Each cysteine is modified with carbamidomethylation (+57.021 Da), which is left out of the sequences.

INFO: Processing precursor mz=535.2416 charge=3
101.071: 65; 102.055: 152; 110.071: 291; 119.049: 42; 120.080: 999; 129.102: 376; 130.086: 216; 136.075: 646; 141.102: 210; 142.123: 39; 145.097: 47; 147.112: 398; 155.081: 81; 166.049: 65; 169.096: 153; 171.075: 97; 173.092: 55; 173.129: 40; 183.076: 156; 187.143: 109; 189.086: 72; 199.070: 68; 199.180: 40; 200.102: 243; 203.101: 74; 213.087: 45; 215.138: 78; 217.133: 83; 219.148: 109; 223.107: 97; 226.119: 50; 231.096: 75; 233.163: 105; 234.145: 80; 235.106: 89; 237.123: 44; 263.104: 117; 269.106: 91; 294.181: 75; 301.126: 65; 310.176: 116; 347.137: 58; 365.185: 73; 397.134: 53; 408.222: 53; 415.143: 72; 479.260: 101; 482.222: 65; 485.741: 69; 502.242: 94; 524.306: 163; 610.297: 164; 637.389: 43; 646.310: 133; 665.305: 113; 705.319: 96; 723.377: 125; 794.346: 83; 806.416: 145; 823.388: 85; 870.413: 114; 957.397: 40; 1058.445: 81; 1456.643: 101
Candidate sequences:
* FPATETYEYHMSK, probability 99%
Modified residues: none
Intensity explained: 58%
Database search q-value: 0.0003
Observed mass: 1602.703 Da
Residues the ladder does not order: P2-E5
Peaks accounted for: 102.06 is immonium E; 110.07 is immonium H; 120.08 is immonium F; 129.10 is y1-H2O; 130.09 is y1-NH3; 136.08 is immonium Y; 141.10 is int(PA-CO); 145.10 is int(AT-CO); 147.11 is y1; 155.08 is int(AT-H2O); 169.10 is int(PA); 173.09 is int(AT); 203.10 is int(TE-CO); 213.09 is int(TE-H2O); 217.13 is a2; 231.10 is int(TE); 234.15 is y2; 269.11 is int(HM); 301.13 is int(YH); 365.19 is y3; 502.24 is y4; 665.31 is y5; 794.35 is y6; 957.40 is y7; 1058.45 is y8; 1456.64 is y12

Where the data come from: Protease for the digest: trypsin. Data acquired on Q Exactive. Where isotope peaks gave a fragment's charge, it was converted to its singly charged m/z.